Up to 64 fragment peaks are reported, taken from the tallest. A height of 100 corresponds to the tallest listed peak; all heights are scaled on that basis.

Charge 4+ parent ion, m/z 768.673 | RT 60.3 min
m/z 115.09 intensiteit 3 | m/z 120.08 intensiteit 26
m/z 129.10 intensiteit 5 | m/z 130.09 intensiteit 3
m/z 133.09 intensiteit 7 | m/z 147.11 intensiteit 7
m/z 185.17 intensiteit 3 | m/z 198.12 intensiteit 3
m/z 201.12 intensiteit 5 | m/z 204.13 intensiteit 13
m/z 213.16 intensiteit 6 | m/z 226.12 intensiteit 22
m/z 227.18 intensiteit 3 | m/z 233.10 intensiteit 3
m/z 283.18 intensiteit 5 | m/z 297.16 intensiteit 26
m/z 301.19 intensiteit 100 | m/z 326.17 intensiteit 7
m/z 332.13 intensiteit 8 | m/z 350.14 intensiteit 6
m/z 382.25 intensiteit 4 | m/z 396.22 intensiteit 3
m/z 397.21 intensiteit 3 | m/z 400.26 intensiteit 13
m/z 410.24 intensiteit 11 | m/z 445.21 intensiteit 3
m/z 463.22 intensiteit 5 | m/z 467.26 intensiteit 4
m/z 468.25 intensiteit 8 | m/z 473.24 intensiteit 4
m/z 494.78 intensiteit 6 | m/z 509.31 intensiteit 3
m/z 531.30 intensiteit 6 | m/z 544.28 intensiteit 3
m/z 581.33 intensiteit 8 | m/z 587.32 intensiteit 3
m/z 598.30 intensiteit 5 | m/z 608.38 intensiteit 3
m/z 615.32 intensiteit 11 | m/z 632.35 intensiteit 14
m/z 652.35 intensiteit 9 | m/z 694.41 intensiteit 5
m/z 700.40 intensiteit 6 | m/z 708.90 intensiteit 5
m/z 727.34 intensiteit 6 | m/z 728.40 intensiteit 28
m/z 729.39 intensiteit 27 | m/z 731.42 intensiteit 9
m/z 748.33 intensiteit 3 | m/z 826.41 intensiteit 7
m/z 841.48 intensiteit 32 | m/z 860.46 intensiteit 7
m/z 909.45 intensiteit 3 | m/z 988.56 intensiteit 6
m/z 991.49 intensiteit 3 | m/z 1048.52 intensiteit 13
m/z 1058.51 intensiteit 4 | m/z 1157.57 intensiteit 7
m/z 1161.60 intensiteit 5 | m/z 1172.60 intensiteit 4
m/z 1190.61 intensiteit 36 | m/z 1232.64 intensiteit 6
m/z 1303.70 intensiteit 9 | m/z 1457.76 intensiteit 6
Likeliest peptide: FPLDAAIIFSDILVVPQALGMEVTMVPGK (secure)
Modifications: none
Formula: C143H231N31O39S2
Calculated monoisotopic mass: 3070.6487 Da
Cleavages seen: 21 of 28
Protein match: Uroporphyrinogen decarboxylase (UROD, P06132)
Position in protein: 76-104
Precursor neutral mass: 3070.663 Da
Ion assignments:
y1	147.11
y2	204.13
y3	301.19
y4	400.26
y5	531.30
y6	632.35
y7	731.42
y8	860.46
y9	991.49
y10	1048.52
y11	1161.60
y12	1232.64
y14	1457.76
b4	473.24
b5	544.28
b6	615.32
b7	728.40
b8	841.48
b9	988.56
b11	1190.61
b12	1303.70
y1-H2O	129.10
y1-NH3	130.09
y3-H2O	283.18
y4-H2O	382.25
b11-H2O	1172.60
a6	587.32
a7	700.40
LV-CO internal	185.17
PQ-CO internal	198.12
VT internal	201.12
LV internal	213.16
PQ internal	226.12
II internal	227.18
TM internal	233.10
PQA internal	297.16
PLD internal	326.17
FSD-H2O internal	332.13
FSD internal	350.14
VPQA internal	396.22
PLDA internal	397.21
PQAL internal	410.24
IFSD internal	463.22
PQALG internal	467.26
PLDAA internal	468.25
PLDAAI internal	581.33
PQALGM internal	598.30
immonium F	120.08

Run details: The sample was prepared from Homo sapiens. Digestion was done with trypsin. Fragmentation | HCD.